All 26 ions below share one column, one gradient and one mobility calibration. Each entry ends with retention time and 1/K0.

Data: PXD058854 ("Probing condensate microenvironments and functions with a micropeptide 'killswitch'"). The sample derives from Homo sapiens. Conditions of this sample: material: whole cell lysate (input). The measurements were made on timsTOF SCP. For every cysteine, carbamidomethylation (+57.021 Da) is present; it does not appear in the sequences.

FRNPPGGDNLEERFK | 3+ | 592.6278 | 24.2 min | 0.866
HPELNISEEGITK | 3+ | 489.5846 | 26.9 min | 0.785
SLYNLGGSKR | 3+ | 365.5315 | 18.7 min | 0.696
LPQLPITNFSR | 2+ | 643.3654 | 44.6 min | 0.949
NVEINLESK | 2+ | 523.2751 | 25.4 min | 0.840
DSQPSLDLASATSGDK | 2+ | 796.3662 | 29.3 min | 1.013
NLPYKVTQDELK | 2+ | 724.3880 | 26.5 min | 1.035
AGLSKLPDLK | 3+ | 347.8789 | 27.2 min | 0.696
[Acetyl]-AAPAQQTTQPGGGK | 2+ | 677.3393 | 13.4 min | 0.952
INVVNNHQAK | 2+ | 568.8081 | 11.8 min | 0.892
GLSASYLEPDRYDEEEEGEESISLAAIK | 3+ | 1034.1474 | 44.4 min | 1.068
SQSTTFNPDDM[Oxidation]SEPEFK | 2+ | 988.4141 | 35.1 min | 1.122
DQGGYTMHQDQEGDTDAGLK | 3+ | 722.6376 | 18.6 min | 0.898
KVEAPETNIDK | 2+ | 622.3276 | 14.9 min | 0.920
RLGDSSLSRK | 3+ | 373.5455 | 11.3 min | 0.712
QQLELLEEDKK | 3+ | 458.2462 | 25.9 min | 0.750
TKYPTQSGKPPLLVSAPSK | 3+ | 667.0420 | 26.1 min | 0.896
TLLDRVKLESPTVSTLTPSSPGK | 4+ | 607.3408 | 40.3 min | 0.908
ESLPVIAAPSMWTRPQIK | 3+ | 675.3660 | 46.6 min | 0.973
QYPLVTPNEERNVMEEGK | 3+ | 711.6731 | 31.1 min | 0.888
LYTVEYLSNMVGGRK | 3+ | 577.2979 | 42.8 min | 0.849
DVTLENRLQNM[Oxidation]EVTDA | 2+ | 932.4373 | 39.9 min | 1.114
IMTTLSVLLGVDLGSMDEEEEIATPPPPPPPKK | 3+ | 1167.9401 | 61.4 min | 1.270
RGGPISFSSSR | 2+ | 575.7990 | 18.5 min | 0.878
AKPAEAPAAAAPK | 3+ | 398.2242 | 12.0 min | 0.728
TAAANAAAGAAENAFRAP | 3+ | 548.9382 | 33.1 min | 0.883